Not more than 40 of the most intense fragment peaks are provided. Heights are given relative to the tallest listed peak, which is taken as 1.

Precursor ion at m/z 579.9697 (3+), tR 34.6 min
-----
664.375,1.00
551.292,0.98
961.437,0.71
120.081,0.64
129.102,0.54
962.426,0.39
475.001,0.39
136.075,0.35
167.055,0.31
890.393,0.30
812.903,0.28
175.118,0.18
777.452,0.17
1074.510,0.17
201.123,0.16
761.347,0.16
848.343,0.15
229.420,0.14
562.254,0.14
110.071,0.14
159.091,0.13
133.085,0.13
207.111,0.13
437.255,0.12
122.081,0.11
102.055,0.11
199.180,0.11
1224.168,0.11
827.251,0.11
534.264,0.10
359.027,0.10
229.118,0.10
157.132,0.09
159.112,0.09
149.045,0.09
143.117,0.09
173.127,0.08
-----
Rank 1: IGGDRFDEAIINYVR, probability 99%
Molecular formula: C77H120N22O24 | Calculated mass: 1736.8846 Da | Backbone bonds with an ion: 8 of 14 | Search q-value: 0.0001 | From protein: Cell shape-determining protein MreB (mreB, H9L4S9) | Location: 189-203 | Taxon: Vibrio cholerae | Precursor neutral mass: 1736.887 Da | Residues whose order the peaks leave open: G2-D7, Y13-V14
Peaks accounted for:
-----
664.375,1.00 = y5
551.292,0.98 = y4
961.437,0.71 = b9
120.081,0.64 = F immonium
129.102,0.54 = ?
962.426,0.39 = ?
475.001,0.39 = ?
136.075,0.35 = Y immonium
167.055,0.31 = ?
890.393,0.30 = b8
812.903,0.28 = y14++
175.118,0.18 = y1
777.452,0.17 = y6
1074.510,0.17 = b10
201.123,0.16 = ?
761.347,0.16 = b7
848.343,0.15 = ?
229.420,0.14 = ?
562.254,0.14 = ?
110.071,0.14 = ?
159.091,0.13 = ?
133.085,0.13 = ?
207.111,0.13 = ?
437.255,0.12 = y3
122.081,0.11 = ?
102.055,0.11 = E immonium
199.180,0.11 = ?
1224.168,0.11 = ?
827.251,0.11 = ?
534.264,0.10 = y4-NH3
359.027,0.10 = ?
229.118,0.10 = ?
157.132,0.09 = ?
159.112,0.09 = ?
149.045,0.09 = ?
143.117,0.09 = a2
173.127,0.08 = ?
-----

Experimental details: The biological source of the sample is Vibrio cholerae O1 biovar El Tor str. N16961. The sample: material: cell lysate immunoprecipitate; genotype: wild type with SPA-tagged vcdP over-expression plasmid; treatment: anti-FLAG pull-down; medium: LB; time: mid-log phase. Digestion protease: trypsin. MS2 spectra: HCD, acquired on Q Exactive Plus.